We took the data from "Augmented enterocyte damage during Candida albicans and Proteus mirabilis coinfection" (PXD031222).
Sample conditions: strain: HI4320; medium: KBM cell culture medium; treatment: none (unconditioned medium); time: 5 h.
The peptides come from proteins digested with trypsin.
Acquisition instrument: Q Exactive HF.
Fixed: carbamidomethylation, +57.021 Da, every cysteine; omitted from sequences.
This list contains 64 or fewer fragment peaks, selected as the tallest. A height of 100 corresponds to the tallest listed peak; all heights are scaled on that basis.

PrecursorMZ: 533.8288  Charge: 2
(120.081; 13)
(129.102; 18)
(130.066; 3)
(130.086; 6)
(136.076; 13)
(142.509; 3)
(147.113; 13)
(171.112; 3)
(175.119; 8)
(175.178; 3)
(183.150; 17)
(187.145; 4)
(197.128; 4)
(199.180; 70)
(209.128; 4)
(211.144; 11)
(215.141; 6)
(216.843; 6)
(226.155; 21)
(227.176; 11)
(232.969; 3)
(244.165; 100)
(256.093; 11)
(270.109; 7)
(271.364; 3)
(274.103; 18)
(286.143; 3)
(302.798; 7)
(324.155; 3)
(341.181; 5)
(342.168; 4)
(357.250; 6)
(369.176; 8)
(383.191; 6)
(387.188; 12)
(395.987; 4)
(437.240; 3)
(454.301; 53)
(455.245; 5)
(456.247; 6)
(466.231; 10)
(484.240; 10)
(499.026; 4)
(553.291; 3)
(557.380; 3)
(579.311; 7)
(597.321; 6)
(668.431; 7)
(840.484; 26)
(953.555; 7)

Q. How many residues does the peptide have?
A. Peptide length = 10 residues.

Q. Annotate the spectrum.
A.
ion	m/z
y2	244.165
a2	199.180
y4	454.301
y8	840.484
y2-H2O	226.155
y1-H2O	129.102
internal GDT	274.103
internal LP-CO	183.150
y1	147.113
internal LGDT	387.188
internal LP	211.144
internal GDT-H2O	256.093
b2	227.176
y6	668.431
y1-NH3	130.086
internal TL	215.141
y3	357.250
internal TL-H2O	197.128
internal TL-CO	187.145
internal LG	171.112

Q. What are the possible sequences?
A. ILGDTLPLPK - 0.99

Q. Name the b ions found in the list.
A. b2.

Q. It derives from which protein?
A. Threonine synthase (thrC, B4F2U9, Proteus mirabilis), residues 389 to 398.

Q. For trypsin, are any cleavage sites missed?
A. None present.

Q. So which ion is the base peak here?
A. m/z 244.165 is identified as y2, representing the last 2 residues (PK), charge 1+.